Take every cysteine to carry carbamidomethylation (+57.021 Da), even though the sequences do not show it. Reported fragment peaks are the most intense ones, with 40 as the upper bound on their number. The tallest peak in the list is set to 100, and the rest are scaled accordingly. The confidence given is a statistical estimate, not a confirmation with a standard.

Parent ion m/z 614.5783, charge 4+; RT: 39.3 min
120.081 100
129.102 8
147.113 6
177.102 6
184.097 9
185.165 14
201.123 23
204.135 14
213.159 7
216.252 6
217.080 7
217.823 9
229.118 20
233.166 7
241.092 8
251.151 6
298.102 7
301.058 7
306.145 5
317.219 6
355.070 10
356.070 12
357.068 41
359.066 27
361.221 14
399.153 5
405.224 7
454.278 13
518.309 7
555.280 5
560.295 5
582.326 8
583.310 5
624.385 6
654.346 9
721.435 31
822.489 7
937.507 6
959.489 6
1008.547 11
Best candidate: VPASK[Succinyl]AFTGFIVEADTPGIHIGK (prob. 99%)
PTMs: succinylation on K5 | Calculated monoisotopic mass: 2454.2795 Da | Cleavages seen: 12 of 22 | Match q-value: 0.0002 | Species: Mus musculus | Order not shown by the fragments: V1-K5, F7-G9, F10-E13, G18-I19
Peaks accounted for: 120.081 (immonium F), 129.102 (y1-18), 147.113 (y1), 185.165 (IV-28 internal), 201.123 (VE-28 internal), 204.135 (y2), 213.159 (IV internal), 217.080 (DT internal), 229.118 (VE internal), 251.151 (IH internal), 306.145 (FTG internal), 317.219 (y3), 361.221 (y7(2+)), 405.224 (PGIH internal), 454.278 (y4), 518.309 (PGIHI internal), 555.280 (PASK[Succinyl]A internal), 560.295 (y11-18(2+)), 583.310 (b5), 624.385 (y6), 654.346 (b6), 721.435 (y7), 822.489 (y8), 937.507 (y9), 959.489 (b9), 1008.547 (y10)

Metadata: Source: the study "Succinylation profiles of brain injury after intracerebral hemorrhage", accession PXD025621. Source species: Mus musculus. Sample details: strain: C57BL/6; material: brain tissue; treatment: sham (saline injection); time: 3 days after surgery; extract: succinyllysine-enriched peptides. enzyme=trypsin. Spectra were acquired by HCD fragmentation; the instrument was Q Exactive HF.